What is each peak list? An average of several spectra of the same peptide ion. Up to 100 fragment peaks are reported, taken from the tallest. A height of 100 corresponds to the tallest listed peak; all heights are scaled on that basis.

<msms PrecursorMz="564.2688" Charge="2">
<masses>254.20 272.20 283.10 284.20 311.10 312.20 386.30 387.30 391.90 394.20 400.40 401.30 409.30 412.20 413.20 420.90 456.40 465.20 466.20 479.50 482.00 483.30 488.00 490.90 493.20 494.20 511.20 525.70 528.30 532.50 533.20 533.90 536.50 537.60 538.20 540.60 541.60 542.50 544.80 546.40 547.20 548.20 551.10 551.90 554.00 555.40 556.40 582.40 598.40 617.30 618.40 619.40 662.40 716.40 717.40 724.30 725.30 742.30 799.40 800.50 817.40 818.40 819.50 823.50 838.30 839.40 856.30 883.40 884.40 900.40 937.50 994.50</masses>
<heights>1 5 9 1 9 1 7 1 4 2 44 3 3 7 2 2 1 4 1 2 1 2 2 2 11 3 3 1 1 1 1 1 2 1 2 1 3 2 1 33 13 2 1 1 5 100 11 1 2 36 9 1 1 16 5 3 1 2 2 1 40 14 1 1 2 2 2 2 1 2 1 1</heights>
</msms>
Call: FYTVAC[Carbamidomethyl]NPR (near certain, 99%)
Chemical formula: C50H74N14O14S | Calculated monoisotopic mass: 1126.5230 Da | Share of listed intensity explained: 79% | Cleavages seen: 6 of 8
Peak annotations: [(272.20, "y2"), (283.10, "a2"), (311.10, "b2"), (386.30, "y3"), (387.30, "y3 13C"), (400.40, "y7-H2O^2"), (409.30, "y7^2"), (412.20, "b3"), (413.20, "b3 13C"), (493.20, "b4-H2O"), (494.20, "b4-H2O 13C"), (511.20, "b4"), (546.40, "y4"), (555.40, "parent-H2O^2"), (617.30, "y5"), (618.40, "y5 13C"), (716.40, "y6"), (717.40, "y6 13C"), (724.30, "b6-H2O"), (725.30, "b6-H2O 13C"), (742.30, "b6"), (799.40, "y7-H2O"), (800.50, "y7-H2O 13C"), (817.40, "y7"), (818.40, "y7 13C"), (839.40, "b7-NH3")]

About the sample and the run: The specimen is from Rattus norvegicus. Fragmentation by CID. The fragment scans are low resolution (about ±0.5 m/z).